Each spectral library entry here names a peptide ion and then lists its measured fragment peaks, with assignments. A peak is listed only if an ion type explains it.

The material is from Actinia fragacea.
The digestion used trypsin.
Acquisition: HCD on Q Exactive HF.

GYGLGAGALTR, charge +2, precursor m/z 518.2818
129.065 15 internal GA
136.075 307 immonium Y
143.117 144 internal GL-CO
171.112 61 internal GL
175.118 111 y1
193.096 485 a2
221.091 244 b2
228.133 30 internal GLG
257.124 19 internal GAGA
259.139 35 y2-NH3
276.166 28 y2
278.112 416 b3
372.223 22 y3-NH3
389.249 38 y3
399.234 31 y9-H2O++
460.286 31 y4
501.242 19 b6-H2O
509.275 58 p-H2O++
588.344 157 y6
628.338 25 y7-NH3
645.365 999 y7
758.448 104 y8
815.469 415 y9
ID confidence: high, 99%

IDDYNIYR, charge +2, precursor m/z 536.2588
136.075 151 immonium Y
175.118 281 y1
201.123 278 a2
229.117 199 b2
321.155 58 y2-NH3
338.180 139 y2
344.143 136 b3
393.139 46 internal DYN
451.264 99 y3
508.165 64 internal DDYN
548.279 54 y4-NH3
565.307 254 y4
728.369 448 y5
843.395 725 y6
958.422 999 y7
ID confidence: high, 99%

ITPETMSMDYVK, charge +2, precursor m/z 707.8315
129.102 90 y1-H2O
130.086 116 y1-NH3
136.075 117 immonium Y
147.112 247 y1
171.112 42 internal TP-CO
187.143 489 a2
199.107 500 internal TP
215.138 286 b2
227.102 564 internal PE
246.180 127 y2
310.139 83 internal TPE-H2O
328.149 244 internal TPE
409.243 165 y3
459.187 50 internal PETM
497.166 39 internal SMDY
524.268 103 y4
546.220 41 internal PETMS
591.760 265 y10-H2O++
600.764 848 y10++
651.289 69 y11++
655.306 102 y5
742.340 348 y6
873.381 280 y7
974.427 999 y8
1085.456 69 y9-H2O
1103.470 400 y9
1182.511 46 y10-H2O
1200.522 574 y10
1301.568 45 y11
ID confidence: high, 99%

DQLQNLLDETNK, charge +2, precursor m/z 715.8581
101.071 108 immonium Q
102.055 176 immonium E
129.102 356 y1-H2O
130.086 202 y1-NH3
147.112 283 y1
201.123 193 internal LD-CO
216.097 114 a2
226.082 125 b2-H2O
227.066 178 b2-NH3
229.117 142 internal LD
242.149 154 internal QL
244.092 999 b2
357.174 128 b3
606.269 260 y5
719.353 244 y6
832.433 130 y7
946.478 350 y8
1057.508 241 y9-NH3
1074.535 213 y9
1187.624 233 y10
ID confidence: high, 99%

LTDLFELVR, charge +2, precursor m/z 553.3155
120.081 544 immonium F
175.118 280 y1
187.143 416 a2
243.132 213 internal EL
330.163 290 b3
516.308 266 y4
663.376 726 y5
776.460 583 y6
891.487 999 y7
992.531 412 y8
ID confidence: high, 99%